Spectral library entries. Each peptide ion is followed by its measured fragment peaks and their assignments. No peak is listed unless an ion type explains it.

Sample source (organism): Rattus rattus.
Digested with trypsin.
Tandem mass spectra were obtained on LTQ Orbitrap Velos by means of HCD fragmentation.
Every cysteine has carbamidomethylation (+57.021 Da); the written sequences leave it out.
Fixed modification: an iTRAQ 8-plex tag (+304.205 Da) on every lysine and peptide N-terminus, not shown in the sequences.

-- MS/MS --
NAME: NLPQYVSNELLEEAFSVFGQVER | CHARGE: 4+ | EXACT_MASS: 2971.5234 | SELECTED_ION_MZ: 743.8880
MZ         RA [%]     assignment
================================
102.055    6          imm. E
136.076    52         imm. Y
175.119    28         y1+
186.088    6          GQ internal
187.110    4          VS internal
202.083    11         SN internal
226.119    24         PQ internal
241.082    5          EE-H2O internal
243.134    11         EL internal
244.094    8          NE internal
259.093    8          EE internal
304.162    10         y2+
312.124    5          EEA-H2O internal
330.129    4          EEA internal
331.125    18         SNE internal
333.155    9          FGQ internal
372.176    7          LEE internal
389.184    7          PQY internal
403.231    5          y3+
419.253    66         b1+
485.255    4          ELLE internal
504.342    27         a2+
532.336    100        b2+
588.311    51         y5+
729.448    5          a4+
735.379    73         y6+
757.448    57         b4+
834.445    23         y7+
892.511    5          a5+
920.516    28         b5+
921.481    44         y8+
1019.585   18         b6+
1068.546   19         y9+
1268.609   7          y11+
Certainty: high, 99%

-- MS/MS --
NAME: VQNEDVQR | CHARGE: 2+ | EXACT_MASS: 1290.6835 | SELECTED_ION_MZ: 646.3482
MZ         RA [%]     assignment
================================
101.071    16         imm. Q
102.055    9          imm. E
112.087    15         imm. R-NH3
158.093    22         y1-NH3+
175.119    100        y1+
286.152    26         y2-NH3+
303.179    16         y2+
359.120    21         NED internal
376.282    7          a1+
402.247    55         y3+
404.279    28         b1+
517.271    9          y4+
Certainty: high, 99%

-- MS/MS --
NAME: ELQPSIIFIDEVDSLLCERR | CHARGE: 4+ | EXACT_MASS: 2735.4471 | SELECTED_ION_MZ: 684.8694
MZ         RA [%]     assignment
================================
101.071    18         imm. Q
175.119    20         y1+
280.165    12         PSI-H2O internal
298.177    13         PSI internal
331.220    11         y2+
426.211    58         y10+++
434.252    100        b1+
467.251    37         y7++
519.340    9          a2+
547.336    49         b2+
574.298    10         y9++
603.260    6          y4-NH3+
638.818    15         y10++
639.319    20         y10++ M+1
647.403    6          a3+
675.395    64         b3+
696.325    15         y11++
716.355    7          y5-NH3+
752.875    9          y12++
753.377    11         y12++ M+1
826.406    27         y13++
841.468    12         b5-H2O+
882.952    14         y14++
883.452    27         y14++ M+1
916.470    7          y7-NH3+
933.491    8          y7+
983.007    7          y16++
1031.515   16         y17++
Certainty: high, 99%

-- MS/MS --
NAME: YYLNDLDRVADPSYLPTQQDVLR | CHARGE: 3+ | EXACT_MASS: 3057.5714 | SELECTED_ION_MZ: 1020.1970
MZ         RA [%]     assignment
================================
112.087    10         imm. R-NH3
136.076    82         imm. Y
158.093    20         y1-NH3+
167.082    13         PS-H2O internal
171.113    11         VA internal
175.119    92         y1+
185.092    13         PS internal
271.177    19         y2-NH3+
288.203    15         y2+
305.210    13         cleaved tag
309.156    16         PTQ-H2O internal
327.165    20         PTQ internal
330.145    15         PSY-H2O internal
343.162    24         LND internal
348.156    15         PSY internal
387.272    93         y3+
440.279    51         a1+
442.241    60         DRVA internal
468.273    100        b1+
485.274    10         y4-NH3+
502.300    11         y4+
570.253    37         PTQQD internal
603.343    22         a2+
630.356    9          y5+
631.338    38         b2+
670.353    47         b8-H2O++
679.355    9          b8++
744.424    10         b3+
758.417    10         y6+
821.923    31         b11++
859.467    16         y7+
939.491    13         y8-NH3+
956.520    50         y8+
973.495    17         b5+
1069.594   10         y9+
1416.752   63         y12+
Certainty: high, 99%